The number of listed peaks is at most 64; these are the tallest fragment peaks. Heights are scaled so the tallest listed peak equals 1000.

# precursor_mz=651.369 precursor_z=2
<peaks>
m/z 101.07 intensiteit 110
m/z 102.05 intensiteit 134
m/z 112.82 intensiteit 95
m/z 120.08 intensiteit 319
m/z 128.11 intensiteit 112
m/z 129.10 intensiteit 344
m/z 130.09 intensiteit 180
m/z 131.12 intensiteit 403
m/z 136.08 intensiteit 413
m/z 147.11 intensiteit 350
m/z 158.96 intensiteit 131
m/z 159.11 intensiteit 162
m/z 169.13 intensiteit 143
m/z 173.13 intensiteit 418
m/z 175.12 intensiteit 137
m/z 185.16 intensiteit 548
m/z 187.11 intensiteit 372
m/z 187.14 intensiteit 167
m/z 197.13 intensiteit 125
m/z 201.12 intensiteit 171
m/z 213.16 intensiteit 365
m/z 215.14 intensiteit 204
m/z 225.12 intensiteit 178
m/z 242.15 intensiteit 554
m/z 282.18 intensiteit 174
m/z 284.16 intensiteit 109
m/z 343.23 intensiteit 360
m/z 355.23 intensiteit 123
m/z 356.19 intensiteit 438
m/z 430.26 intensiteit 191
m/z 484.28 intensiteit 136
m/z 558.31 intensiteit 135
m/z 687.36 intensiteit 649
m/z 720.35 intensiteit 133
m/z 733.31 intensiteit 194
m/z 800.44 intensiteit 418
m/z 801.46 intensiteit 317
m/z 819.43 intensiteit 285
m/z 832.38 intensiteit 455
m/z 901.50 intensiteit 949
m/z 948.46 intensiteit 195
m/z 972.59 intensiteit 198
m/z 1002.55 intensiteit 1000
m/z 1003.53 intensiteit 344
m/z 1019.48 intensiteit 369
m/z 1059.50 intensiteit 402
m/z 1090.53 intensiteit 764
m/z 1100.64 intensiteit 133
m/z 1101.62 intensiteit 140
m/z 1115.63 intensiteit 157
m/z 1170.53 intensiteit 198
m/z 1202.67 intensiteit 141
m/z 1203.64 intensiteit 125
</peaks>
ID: VSLTTIEQSPVK 99%
Molecular formula: C57H100N14O20
Calculated monoisotopic mass: 1300.7238 Da
Intensity explained: 40%
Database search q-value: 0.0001
Protein: ADIPOR-like receptor IZH4 (IZH4, Q99393)
Measured neutral mass: 1300.723 Da
Fragment assignments: 1002.55 (y9), 901.50 (y8), 687.36 (y6), 800.44 (y7), 187.11 (b2), 343.23 (y3), 147.11 (y1), 129.10 (y1-18), 430.26 (y4), 130.09 (y1-17), 282.18 (b3-18), 159.11 (a2), 1115.63 (y10), 1202.67 (y11), 484.28 (b5-18), 558.31 (y10(2+)), 102.05 (imm. E), 101.07 (imm. Q), 284.16 (internal SPV)

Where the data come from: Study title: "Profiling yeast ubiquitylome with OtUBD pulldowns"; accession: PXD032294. The sample was taken from Saccharomyces cerevisiae. The sample: material: whole cell lysate, affinity pulldown eluate; medium: YPD; time: mid-exponential phase. Digest: trypsin. Spectra were acquired on Q Exactive.